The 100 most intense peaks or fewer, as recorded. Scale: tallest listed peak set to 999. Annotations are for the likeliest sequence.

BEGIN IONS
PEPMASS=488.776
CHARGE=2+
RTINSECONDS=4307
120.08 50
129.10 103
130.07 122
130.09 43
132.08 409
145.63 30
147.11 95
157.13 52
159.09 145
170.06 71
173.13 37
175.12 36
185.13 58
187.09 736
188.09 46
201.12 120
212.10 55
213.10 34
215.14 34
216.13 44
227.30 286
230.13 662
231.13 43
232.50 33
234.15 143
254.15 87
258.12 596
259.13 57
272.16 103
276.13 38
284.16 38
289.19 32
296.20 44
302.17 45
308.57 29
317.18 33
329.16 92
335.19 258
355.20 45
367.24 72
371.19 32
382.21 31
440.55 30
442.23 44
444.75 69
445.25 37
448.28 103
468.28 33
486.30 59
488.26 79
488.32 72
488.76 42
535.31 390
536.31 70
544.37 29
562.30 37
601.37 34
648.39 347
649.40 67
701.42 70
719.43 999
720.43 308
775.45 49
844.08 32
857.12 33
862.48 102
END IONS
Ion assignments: 147.11 = y1 +K, 234.15 = y2 +S, 335.19 = y3 +T, 448.28 = y4 +L, 535.31 = y5 +S, 648.39 = y6 +I, 719.43 = y7 +A, 258.12 = b2 +AW, 329.16 = b3 +A, 129.10 = y1-H2O, 130.09 = y1-NH3, 216.13 = y2-H2O, 317.18 = y3-H2O, 701.42 = y7-H2O, 444.75 = y8-NH3++, 230.13 = a2, 157.13 = int AI-CO, 173.13 = int IS-CO, 185.13 = int AI, 201.12 = int IS, 215.14 = int LT, 254.15 = int AIS-H2O, 272.16 = int AIS, 284.16 = int SLT-H2O, 302.17 = int SLT, 159.09 = immonium W, 231.13 = a2 isotope, 259.13 = b2 isotope, 445.25 = y8-NH3++ isotope, 536.31 = y5 isotope, 649.40 = y6 isotope, 720.43 = y7 isotope
Best match: AWAISLTSK
Certainty: 99%
Also possible: -
PTMs: none; Elemental formula: C45H73N11O13; Bond coverage: 7 of 8; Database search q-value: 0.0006; Measured neutral mass: 975.537 Da; Order taken from the database: A1-W2

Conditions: The sample was sourced from Arabidopsis thaliana. Recorded for this sample: strain: Col-0; material: seedlings, 7-day-old; extract: streptavidin pull-down of biotinylated proteins, on-bead trypsin digest. Peptides were generated by digestion with trypsin. MS2 spectra: HCD, acquired on Orbitrap Exploris 480.